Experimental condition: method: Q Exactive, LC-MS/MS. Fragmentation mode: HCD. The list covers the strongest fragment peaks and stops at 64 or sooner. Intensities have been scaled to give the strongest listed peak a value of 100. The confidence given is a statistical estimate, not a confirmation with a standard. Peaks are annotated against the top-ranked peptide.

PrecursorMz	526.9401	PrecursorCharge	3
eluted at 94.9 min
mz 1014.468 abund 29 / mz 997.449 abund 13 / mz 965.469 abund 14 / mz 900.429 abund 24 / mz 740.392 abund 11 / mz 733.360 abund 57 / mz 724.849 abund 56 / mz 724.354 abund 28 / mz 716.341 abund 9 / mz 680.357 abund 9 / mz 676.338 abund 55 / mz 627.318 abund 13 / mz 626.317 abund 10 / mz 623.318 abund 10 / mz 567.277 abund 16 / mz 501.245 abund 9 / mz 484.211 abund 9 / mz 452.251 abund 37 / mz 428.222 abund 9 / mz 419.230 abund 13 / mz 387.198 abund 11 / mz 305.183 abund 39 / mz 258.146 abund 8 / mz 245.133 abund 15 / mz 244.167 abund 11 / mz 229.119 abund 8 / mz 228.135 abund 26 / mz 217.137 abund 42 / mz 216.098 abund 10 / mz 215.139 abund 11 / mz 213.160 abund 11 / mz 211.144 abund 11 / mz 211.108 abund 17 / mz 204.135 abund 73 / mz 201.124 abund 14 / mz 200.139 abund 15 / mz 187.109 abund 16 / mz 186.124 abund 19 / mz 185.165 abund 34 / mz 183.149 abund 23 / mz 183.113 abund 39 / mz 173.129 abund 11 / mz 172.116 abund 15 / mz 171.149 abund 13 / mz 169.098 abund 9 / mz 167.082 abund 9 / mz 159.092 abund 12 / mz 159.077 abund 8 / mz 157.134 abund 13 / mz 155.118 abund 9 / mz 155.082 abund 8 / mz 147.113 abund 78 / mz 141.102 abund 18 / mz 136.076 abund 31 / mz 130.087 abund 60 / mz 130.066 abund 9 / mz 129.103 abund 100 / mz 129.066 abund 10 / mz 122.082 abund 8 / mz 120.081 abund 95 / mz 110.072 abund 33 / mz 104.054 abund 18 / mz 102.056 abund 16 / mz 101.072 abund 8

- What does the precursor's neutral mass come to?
  (m/z − 1.00728) × 3 = 1577.798 Da.

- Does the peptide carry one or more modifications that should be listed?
  None to report.

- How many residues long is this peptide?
  Number of residues: 14.

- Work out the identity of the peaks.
  - y1, 147.113
- y2, 204.135
- y3, 305.183
- y4, 452.251
- y5, 567.277
- y6, 680.357
- y9, 965.469
- y12++, 676.338
- y13++, 733.360
- b2, 228.135
- y1-H2O, 129.103
- y1-NH3, 130.087
- y2-H2O, 186.124
- y2-NH3, 187.109
- y13-H2O++, 724.354
- y13-NH3++, 724.849
- b2-NH3, 211.108
- a2, 200.139
- int. PG, 155.082
- int. TG, 159.077
- int. LD-CO, 201.124
- int. NT, 216.098
- int. ML-CO, 217.137
- int. LD, 229.119
- int. ML, 245.133
- int. TER, 387.198
- int. NTER, 501.245
- imm E, 102.056
- imm M, 104.054
- imm F, 120.081

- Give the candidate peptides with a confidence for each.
  INTERPGMLDFTGK
Assignment confidence: near certain, 99%
Other candidates: n/a

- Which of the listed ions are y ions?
  y1, y2, y3, y4, y5, y6, y9, y12 and y13.

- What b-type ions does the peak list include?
  b2.

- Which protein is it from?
  Acyl-CoA-binding protein (DBI, P07108), residues 40 to 53.

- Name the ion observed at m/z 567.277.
  The ion observed at m/z 567.277 is y5. It represents the last 5 residues (DFTGK), charge 1+.